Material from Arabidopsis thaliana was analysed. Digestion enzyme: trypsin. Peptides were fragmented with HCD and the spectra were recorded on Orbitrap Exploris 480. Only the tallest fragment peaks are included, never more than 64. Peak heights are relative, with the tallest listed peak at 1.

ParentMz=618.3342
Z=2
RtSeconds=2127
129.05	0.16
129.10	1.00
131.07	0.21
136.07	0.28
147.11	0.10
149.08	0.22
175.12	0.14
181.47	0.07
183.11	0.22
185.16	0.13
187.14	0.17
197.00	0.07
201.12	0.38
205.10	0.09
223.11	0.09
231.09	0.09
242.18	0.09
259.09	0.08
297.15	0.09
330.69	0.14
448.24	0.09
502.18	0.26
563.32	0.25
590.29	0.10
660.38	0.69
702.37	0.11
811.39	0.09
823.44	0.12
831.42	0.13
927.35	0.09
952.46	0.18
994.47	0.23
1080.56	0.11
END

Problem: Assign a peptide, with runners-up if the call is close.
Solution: KLSFSPYTHR (prob. 90%)

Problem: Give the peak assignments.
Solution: Imm-Y at 136.07 | y1 at 175.12 | b2 at 242.18 | b6++ at 330.69 | b5 at 563.32 | b6 at 660.38 | b7 at 823.44 | y8 at 994.47

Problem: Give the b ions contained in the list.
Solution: b2, b5, b6 and b7.

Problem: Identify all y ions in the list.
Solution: y1 and y8.

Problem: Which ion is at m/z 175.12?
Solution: The peak at m/z 175.12 is the ion y1, which here means the last residue (R), charge 1+.